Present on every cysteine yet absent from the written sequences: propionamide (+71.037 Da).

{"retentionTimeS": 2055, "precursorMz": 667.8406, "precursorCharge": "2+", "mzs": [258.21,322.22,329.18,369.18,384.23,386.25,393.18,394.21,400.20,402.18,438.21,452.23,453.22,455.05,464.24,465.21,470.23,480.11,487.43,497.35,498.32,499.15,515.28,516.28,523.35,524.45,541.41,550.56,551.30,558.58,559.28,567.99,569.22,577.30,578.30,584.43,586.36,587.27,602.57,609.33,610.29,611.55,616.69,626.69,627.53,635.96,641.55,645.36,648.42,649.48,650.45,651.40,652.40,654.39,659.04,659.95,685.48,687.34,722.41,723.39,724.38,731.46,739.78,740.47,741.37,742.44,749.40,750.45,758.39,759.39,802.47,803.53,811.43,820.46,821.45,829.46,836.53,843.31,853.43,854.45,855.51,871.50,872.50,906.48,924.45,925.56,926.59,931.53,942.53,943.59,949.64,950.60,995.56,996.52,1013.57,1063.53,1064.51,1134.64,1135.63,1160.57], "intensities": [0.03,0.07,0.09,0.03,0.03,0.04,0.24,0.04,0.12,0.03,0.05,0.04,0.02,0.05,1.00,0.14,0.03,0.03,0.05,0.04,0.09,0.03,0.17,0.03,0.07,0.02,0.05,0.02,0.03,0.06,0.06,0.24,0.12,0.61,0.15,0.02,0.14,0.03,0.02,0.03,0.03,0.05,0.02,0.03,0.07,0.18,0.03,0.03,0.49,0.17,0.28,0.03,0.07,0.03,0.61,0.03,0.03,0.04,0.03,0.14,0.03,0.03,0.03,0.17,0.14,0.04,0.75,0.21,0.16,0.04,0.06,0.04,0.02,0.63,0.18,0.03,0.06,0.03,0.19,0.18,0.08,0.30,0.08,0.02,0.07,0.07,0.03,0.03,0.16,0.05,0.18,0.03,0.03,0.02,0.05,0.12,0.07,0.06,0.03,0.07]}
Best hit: LSANEATAIAAM[Oxidation]R
ID confidence: near certain
Lower-ranked matches: -
PTMs: oxidation on M12 | Calculated mass: 1333.6660 Da | Precursor error: +0.5 ppm | Matched intensity: 74% | Bond coverage: 11 of 12 | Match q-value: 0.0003 | Neutral mass: 1333.667 Da | Order taken from the database: L1-S2
Interpreted peaks: 322.22: y2; 369.18: b4-17; 386.25: b4; 393.18: y3; 394.21: y3 isotope; 464.24: y4; 465.21: y4 isotope; 497.35: b5-18; 498.32: b5-17; 499.15: b5-17 isotope; 515.28: b5; 516.28: b5 isotope; 567.99: y11^2+; 577.30: y5; 578.30: y5 isotope; 586.36: b6; 587.27: b6 isotope; 648.42: y6; 649.48: y6 isotope; 659.04: parent-18^2+; 687.34: b7; 731.46: y7-18; 740.47: b8-18; 749.40: y7; 750.45: y7 isotope; 758.39: b8; 759.39: b8 isotope; 802.47: y8-18; 820.46: y8; 821.45: y8 isotope; 853.43: b9-18; 871.50: b9; 872.50: b9 isotope; 924.45: b10-18; 925.56: b10-17; 926.59: b10-17 isotope; 931.53: y9-18; 942.53: b10; 943.59: b10 isotope; 949.64: y9; 950.60: y9 isotope; 995.56: b11-18; 1013.57: b11; 1063.53: y10; 1064.51: y10 isotope; 1134.64: y11; 1135.63: y11 isotope; 1160.57: b12

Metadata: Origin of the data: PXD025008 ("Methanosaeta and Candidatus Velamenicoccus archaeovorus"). The sample: run type: fraction series; organism: Methanosaeta and Candidatus Velamenicoccus archaeovorus (enrichment culture); material: cells; medium: methanogenic medium with limonene as carbon source; extract: 10 000 S pellet (10kS cells); fraction: gel slice 10. Protease: trypsin. The mass spectrometer used was LTQ Orbitrap Velos, with CID as the fragmentation method. Low-resolution MS/MS; allow 0.5 m/z on fragment masses.